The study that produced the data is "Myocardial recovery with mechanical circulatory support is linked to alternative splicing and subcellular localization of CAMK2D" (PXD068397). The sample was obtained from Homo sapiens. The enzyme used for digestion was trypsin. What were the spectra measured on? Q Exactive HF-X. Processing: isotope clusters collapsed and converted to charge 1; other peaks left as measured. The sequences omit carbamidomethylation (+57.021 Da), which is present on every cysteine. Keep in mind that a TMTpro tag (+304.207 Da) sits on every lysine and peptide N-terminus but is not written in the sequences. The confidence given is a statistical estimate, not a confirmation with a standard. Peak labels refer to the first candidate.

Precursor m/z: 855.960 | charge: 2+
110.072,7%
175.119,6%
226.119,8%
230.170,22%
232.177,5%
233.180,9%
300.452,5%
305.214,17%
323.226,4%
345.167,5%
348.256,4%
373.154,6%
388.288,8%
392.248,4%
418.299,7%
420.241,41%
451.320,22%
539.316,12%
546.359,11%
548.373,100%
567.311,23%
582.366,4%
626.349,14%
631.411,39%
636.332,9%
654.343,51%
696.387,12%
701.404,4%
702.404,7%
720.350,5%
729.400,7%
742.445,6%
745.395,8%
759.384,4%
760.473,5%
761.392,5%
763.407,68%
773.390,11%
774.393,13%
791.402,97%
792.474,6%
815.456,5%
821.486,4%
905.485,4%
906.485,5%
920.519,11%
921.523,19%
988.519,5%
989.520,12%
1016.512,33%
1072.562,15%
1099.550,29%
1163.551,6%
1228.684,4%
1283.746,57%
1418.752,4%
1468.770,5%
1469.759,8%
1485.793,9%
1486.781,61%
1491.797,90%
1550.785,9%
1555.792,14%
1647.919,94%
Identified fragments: 451.320: y1, 548.373: y2, 920.519: y5, 420.241: b1, 567.311: b2, 654.343: b3, 791.402: b4, 1016.512: b6, 1163.551: b7, 631.411: y3-CH4SO, 636.332: b3-H2O, 773.390: b4-H2O, 1099.550: b7-CH4SO, 392.248: a1, 539.316: a2, 626.349: a3, 763.407: a4, 988.519: a6, 373.154: internal PQM(ox), 110.072: immonium H, 305.214: tag ion
Peptide call: DFSHPQM(ox)PK
Reliability: 0.99
Chemical formula: C64[13C]14H121N15[15N]4O21S
Theoretical neutral mass: 1709.9056 Da
Matched intensity: 50%
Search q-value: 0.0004
Taxon: Homo sapiens